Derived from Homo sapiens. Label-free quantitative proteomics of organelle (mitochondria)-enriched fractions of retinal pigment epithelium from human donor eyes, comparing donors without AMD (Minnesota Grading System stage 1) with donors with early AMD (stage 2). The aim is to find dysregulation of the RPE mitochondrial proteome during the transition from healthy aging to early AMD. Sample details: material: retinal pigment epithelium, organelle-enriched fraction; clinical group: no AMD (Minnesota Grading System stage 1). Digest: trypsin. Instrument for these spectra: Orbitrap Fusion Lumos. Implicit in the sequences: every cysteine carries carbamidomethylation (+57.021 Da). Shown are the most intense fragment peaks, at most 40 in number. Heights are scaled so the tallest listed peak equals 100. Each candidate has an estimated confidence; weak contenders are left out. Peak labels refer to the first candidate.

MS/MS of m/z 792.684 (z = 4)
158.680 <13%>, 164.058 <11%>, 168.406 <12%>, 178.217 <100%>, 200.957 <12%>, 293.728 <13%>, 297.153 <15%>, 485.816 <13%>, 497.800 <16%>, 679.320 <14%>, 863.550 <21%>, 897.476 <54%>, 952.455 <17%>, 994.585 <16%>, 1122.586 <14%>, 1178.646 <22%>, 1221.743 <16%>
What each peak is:
| m/z | ion |
|---|---|
| 897.476 | y8 |
| 1178.646 | y11 |
| 863.550 | b8 |
| 994.585 | b9 |
| 497.800 | b9²⁺ |
| 297.153 | int(QPA) |
Call: RIINLGPVMLISEEQPAQPALPIQPEGTR
Conf.: toss-up
Other contenders: none in contention
Precursor neutral mass: 3166.707 Da